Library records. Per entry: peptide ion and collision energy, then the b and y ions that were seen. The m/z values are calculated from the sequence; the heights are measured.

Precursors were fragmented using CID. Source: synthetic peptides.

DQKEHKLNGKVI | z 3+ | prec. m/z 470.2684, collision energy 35
<peaks>
231.170 <7> y2+
244.093 <10> b2+
359.265 <2> y3+
372.188 <10> b3+
383.696 <24> b6++
386.258 <15> y7++
416.287 <10> y4+
440.238 <20> b7++
454.787 <54> y8++
497.259 <5> b8++
501.230 <12> b4+
519.309 <7> y9++
525.770 <5> b9++
530.330 <12> y5+
583.356 <39> y10++
589.817 <100> b10++
638.289 <12> b5+
639.352 <61> b11++
643.414 <15> y6+
647.385 <5> y11++
</peaks>

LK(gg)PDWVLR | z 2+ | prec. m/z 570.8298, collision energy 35
<peaks>
356.229 <23> b2+
514.288 <7> y7++
573.351 <1> y4+
785.430 <100> y6+
</peaks>

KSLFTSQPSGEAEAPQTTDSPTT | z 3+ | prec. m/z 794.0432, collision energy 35
<peaks>
318.166 <7> y3+
405.198 <4> y4+
476.287 <5> b4+
520.225 <5> y5+
577.334 <6> b5+
581.791 <13> b11++
617.309 <8> b12++
621.273 <8> y6+
664.366 <11> b6+
681.830 <55> b13++
717.349 <100> b14++
722.320 <11> y7+
765.875 <4> b15++
829.905 <11> b16++
850.379 <2> y8+
880.429 <12> b17++
889.478 <1> b8+
930.952 <21> b18++
947.432 <77> y9+
976.510 <3> b9+
988.466 <20> b19++
1018.469 <35> y10+
1031.982 <42> b20++
1033.531 <25> b10+
1080.508 <4> b21++
1131.032 <37> b22++
1147.511 <6> y11+
1162.574 <4> b11+
1218.548 <8> y12+
1233.611 <2> b12+
1362.654 <3> b13+
1433.691 <8> b14+
</peaks>

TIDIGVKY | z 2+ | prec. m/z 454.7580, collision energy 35
<peaks>
182.081 <13> y1+
215.139 <27> b2+
310.176 <11> y2+
330.166 <12> b3+
364.221 <6> b7++
409.245 <4> y3+
443.250 <7> b4+
466.266 <16> y4+
500.271 <2> b5+
579.350 <9> y5+
599.340 <11> b6+
694.377 <100> y6+
727.435 <19> b7+
</peaks>

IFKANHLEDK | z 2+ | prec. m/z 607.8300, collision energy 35
<peaks>
261.160 <38> b2+
262.140 <3> y2+
287.671 <4> b5++
356.200 <5> b6++
389.255 <27> b3+
391.182 <2> y3+
413.706 <4> y7++
460.292 <2> b4+
477.264 <2> b8++
477.754 <22> y8++
504.266 <2> y4+
534.777 <100> b9++
551.288 <16> y9++
574.335 <3> b5+
641.325 <1> y5+
711.394 <2> b6+
824.478 <3> b7+
826.405 <63> y7+
953.520 <1> b8+
954.500 <67> y8+
1068.547 <5> b9+
</peaks>

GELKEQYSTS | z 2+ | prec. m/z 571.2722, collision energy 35
<peaks>
187.071 <13> b2+
207.098 <13> y2+
294.130 <33> y3+
300.155 <13> b3+
424.711 <13> b7++
428.250 <7> b4+
457.193 <40> y4+
468.227 <13> b8++
478.240 <27> y8++
518.751 <87> b9++
557.293 <13> b5+
585.251 <13> y5+
685.352 <73> b6+
714.294 <27> y6+
842.389 <47> y7+
848.415 <100> b7+
935.447 <87> b8+
955.473 <27> y8+
</peaks>

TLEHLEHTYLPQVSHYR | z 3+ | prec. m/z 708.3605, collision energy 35
<peaks>
215.139 <2> b2+
331.174 <2> y5++
338.182 <4> y2+
344.182 <1> b3+
395.204 <2> y6++
430.717 <2> b7++
443.730 <79> y7++
475.241 <7> y3+
481.241 <18> b4+
500.272 <10> y8++
562.273 <48> y4+
581.804 <4> y9++
594.325 <22> b5+
619.314 <46> b10++
632.328 <6> y10++
661.342 <25> y5+
667.841 <3> b11++
700.857 <23> y11++
723.367 <5> b6+
731.870 <6> b12++
765.378 <7> y12++
781.404 <8> b13++
789.400 <9> y6+
821.920 <10> y13++
824.920 <3> b14++
860.426 <4> b7+
886.453 <100> y7+
890.450 <17> y14++
893.450 <4> b15++
954.971 <9> y15++
961.474 <6> b8+
974.981 <3> b16++
999.537 <10> y8+
1124.537 <11> b9+
1162.600 <3> y9+
1237.621 <32> b10+
</peaks>

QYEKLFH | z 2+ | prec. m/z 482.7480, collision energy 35
<peaks>
156.077 <100> y1+
272.666 <14> y4++
275.137 <27> b4++
292.129 <24> b2+
303.145 <73> y2+
331.679 <5> b5++
337.187 <11> y5++
405.213 <89> b6++
416.229 <54> y3+
418.719 <22> y6++
421.172 <24> b3+
544.324 <70> y4+
549.267 <5> b4+
662.351 <68> b5+
673.367 <95> y5+
809.419 <78> b6+
836.430 <11> y6+
</peaks>

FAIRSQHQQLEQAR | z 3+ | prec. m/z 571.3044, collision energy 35
<peaks>
175.119 <3> y1+
219.113 <4> b2+
246.156 <5> y2+
308.674 <2> y5++
374.215 <18> y3+
420.727 <32> b7++
436.733 <7> y7++
484.757 <100> b8++
488.298 <9> b4+
503.257 <37> y4+
505.262 <13> y8++
548.786 <38> b9++
575.330 <1> b5+
605.328 <13> b10++
612.808 <3> y10++
616.341 <53> y5+
669.849 <14> b11++
690.858 <11> y11++
703.389 <26> b6+
733.879 <10> b12++
744.400 <57> y6+
747.400 <32> y12++
769.397 <8> b13++
782.919 <14> y13++
840.448 <61> b7+
872.458 <20> y7+
968.506 <4> b8+
</peaks>